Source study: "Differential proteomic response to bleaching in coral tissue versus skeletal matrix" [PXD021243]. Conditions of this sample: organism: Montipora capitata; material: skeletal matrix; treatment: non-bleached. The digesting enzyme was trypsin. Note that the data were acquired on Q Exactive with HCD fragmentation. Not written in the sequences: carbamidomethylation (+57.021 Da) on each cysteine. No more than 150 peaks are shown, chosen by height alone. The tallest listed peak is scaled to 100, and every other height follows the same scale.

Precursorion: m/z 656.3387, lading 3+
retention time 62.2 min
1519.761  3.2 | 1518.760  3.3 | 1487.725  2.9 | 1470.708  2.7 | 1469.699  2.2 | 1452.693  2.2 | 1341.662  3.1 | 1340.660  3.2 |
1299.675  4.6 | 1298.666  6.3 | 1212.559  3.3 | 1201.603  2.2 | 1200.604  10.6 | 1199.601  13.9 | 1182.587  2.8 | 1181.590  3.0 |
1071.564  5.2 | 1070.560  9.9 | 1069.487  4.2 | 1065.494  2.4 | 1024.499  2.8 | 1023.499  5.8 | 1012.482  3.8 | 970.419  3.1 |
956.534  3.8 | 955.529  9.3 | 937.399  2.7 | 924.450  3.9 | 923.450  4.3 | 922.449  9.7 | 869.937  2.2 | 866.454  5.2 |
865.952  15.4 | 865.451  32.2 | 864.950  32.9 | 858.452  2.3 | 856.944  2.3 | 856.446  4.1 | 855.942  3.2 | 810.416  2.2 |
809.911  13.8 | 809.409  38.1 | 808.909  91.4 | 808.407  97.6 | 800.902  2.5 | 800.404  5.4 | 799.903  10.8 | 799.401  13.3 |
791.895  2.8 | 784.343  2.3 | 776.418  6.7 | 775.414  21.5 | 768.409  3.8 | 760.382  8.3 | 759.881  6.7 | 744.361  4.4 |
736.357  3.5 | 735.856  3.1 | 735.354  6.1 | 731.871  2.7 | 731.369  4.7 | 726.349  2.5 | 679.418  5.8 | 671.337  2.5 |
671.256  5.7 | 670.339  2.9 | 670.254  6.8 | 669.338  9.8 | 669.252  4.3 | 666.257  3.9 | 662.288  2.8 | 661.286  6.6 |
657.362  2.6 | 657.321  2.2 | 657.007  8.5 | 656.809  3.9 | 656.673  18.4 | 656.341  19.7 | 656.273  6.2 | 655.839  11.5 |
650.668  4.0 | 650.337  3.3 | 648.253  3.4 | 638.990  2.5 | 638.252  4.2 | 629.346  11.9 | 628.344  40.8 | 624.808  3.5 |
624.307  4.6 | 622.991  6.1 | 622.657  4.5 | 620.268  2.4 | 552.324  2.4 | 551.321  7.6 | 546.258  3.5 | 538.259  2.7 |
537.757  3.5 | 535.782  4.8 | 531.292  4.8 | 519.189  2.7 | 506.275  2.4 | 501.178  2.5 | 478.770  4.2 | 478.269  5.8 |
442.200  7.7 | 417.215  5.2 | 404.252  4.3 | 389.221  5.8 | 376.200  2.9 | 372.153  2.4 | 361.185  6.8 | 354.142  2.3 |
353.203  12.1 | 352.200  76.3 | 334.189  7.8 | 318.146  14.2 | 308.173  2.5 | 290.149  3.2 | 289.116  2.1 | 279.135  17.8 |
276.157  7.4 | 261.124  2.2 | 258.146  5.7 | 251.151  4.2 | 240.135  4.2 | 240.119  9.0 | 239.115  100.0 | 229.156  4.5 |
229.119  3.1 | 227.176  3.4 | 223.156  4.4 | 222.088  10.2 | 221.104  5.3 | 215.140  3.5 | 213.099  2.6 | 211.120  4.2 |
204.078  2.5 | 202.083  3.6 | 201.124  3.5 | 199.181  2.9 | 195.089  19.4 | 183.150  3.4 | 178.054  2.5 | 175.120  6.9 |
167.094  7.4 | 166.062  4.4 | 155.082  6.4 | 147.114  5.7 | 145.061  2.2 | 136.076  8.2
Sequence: THLPGYVEDFEKFKEK (99%)
Mods: none; Molecular formula: C92H135N21O27; Backbone bonds with an ion: 14 of 15; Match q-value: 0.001; Measured neutral mass: 1965.994 Da; Order taken from the database: F10-E11
Annotation: Y immonium at 136.076, y1 at 147.114, internal PG at 155.082, internal VE-CO at 201.124, a2 at 211.120, b2-H2O at 221.104, internal HL-CO at 223.156, internal VE at 229.119, b2 at 239.115, b2 13C at 240.119, internal HL at 251.151, y2-H2O at 258.146, y2 at 276.157, internal PGY at 318.146, b3-H2O at 334.189, b3 at 352.200, b3 13C at 353.203, y3 at 404.252, internal PGYV at 417.215, y7++ at 478.269, y7++ 13C at 478.770, b5 at 506.275, y8++ at 535.782, internal PGYVE at 546.258, y4 at 551.321, y4 13C at 552.324, y15+++ at 622.657, y15+++ 13C at 622.991, precursor-H2O+++ at 650.337, precursor-H2O+++ 13C at 650.668, precursor+++ at 656.341, precursor+++ 13C at 656.673, precursor+++ 13C2 at 657.007, internal PGYVED at 661.286, internal PGYVED 13C at 662.288, b6 at 669.338, b6 13C at 670.339, b6 13C2 at 671.337, y5 at 679.418, y11++ at 731.369, y11++ 13C at 731.871, y12++ at 759.881, y12++ 13C at 760.382, b7 at 768.409, y13-H2O++ at 799.401, y13-H2O++ 13C at 799.903, y13-H2O++ 13C2 at 800.404, y13-H2O++ 13C3 at 800.902, y13++ at 808.407, y13++ 13C at 808.909, y13++ 13C2 at 809.409, y13++ 13C3 at 809.911, y14-H2O++ at 855.942, y14-H2O++ 13C at 856.446, y14-H2O++ 13C2 at 856.944, y14++ at 864.950, y14++ 13C at 865.451, y14++ 13C2 at 865.952, y14++ 13C3 at 866.454, y7 at 955.529, y7 13C at 956.534, b9 at 1012.482, y8 at 1070.560, y8 13C at 1071.564, y9-H2O at 1181.590, y9-H2O 13C at 1182.587, y9 at 1199.601, y9 13C at 1200.604, y9 13C2 at 1201.603, y10 at 1298.666, y10 13C at 1299.675, y12 at 1518.760, y12 13C at 1519.761